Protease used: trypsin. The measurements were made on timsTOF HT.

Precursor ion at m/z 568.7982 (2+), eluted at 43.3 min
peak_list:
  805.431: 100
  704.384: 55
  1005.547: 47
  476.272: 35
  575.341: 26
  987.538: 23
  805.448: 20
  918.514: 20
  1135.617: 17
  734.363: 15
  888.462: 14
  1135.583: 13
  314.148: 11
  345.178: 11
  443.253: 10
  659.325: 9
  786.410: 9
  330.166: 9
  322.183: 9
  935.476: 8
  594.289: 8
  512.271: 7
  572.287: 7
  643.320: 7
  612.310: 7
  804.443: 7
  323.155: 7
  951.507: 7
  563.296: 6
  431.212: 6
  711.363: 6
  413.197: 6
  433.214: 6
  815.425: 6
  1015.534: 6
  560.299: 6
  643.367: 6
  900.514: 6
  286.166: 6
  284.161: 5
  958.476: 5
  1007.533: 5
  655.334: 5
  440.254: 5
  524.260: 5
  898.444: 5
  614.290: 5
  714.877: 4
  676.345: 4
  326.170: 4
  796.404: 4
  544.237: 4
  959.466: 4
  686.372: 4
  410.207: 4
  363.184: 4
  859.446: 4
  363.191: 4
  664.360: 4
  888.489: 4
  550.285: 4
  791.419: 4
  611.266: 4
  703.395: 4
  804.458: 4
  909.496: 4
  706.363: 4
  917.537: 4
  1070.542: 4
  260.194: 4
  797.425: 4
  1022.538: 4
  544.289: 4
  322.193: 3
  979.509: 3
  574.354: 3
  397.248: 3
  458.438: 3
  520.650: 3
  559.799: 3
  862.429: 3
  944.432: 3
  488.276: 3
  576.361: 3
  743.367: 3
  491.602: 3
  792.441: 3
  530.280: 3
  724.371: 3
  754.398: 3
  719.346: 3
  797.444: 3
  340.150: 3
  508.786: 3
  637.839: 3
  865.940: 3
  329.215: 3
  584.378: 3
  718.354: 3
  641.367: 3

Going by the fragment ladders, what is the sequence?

The precursor has m/z 568.7982 and charge 2+, which gives a neutral mass of 1135.582 Da.

From a start of water plus a proton (19.018), the y ions read from the C-terminal end:
y ion 363.184: +344.166 = a stretch that the mass alone does not identify
y ion 476.272: +113.088 = L/I
y ion 575.341: +99.069 = V
y ion 704.384: +129.043 = E
y ion 805.431: +101.047 = T
y ion 918.514: +113.083 = L/I
y ion 1005.547: +87.033 = S
Between the last y ion and the whole peptide (MH+): 131.04 = M

From these steps alone: MSLTEVL[344.166]. I and L are not distinguished.

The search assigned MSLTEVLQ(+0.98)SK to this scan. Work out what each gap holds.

344.166 Da is Q(+0.98)SK, whose residues add up to 344.170.
Its calculated mass is 1135.579 Da, and the precursor gives 1135.582.

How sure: high
What each peak is:
m/z 363.184: y3
m/z 476.272: y4
m/z 575.341: y5
m/z 704.384: y6
m/z 805.431: y7
m/z 918.514: y8
m/z 1005.547: y9
m/z 433.214: b4
m/z 345.178: y3-H2O
m/z 686.372: y6-H2O
m/z 987.538: y9-H2O
m/z 330.166: TEV internal
m/z 431.212: SLTE internal
m/z 443.253: LTEV internal